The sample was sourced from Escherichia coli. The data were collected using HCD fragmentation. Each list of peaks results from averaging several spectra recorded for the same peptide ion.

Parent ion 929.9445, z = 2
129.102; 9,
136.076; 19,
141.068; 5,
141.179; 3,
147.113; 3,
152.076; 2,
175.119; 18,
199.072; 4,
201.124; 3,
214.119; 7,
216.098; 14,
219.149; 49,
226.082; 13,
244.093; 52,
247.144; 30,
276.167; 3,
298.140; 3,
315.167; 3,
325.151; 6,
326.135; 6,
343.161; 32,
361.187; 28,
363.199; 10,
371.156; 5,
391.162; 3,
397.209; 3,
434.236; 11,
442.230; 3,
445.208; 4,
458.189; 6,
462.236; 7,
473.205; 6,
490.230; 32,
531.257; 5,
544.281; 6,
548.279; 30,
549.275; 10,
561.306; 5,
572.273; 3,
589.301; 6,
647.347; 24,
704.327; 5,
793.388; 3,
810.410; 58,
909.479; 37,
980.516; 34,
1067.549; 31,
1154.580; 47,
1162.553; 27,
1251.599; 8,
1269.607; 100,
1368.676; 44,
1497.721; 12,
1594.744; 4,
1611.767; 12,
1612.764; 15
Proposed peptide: FVN(deam)EVDSSAVYVNASTR
Confidence: 99%
Modifications: deamidation on N3; Share of listed intensity explained: 65%; Protein: Gamma-glutamyl phosphate reductase (proA, P07004); Residues: 355-371
Peak annotations: 1269.607: y12, 810.410: y7, 219.149: a2, 1154.580: y11, 1368.676: y13, 909.479: y8, 980.516: y9, 1067.549: y10, 548.279: y5, 247.144: b2, 647.347: y6, 136.076: imm(Y), 175.119: y1, 1497.721: y14, 434.236: y4, 363.199: y3, 549.275: y5 13C, 1251.599: y12-H2O, 214.119: internal VN, 473.205: b4-H2O, 531.257: y5-NH3, 1594.744: y15-H2O, 793.388: y7-NH3, 276.167: y2, 572.273: b5-H2O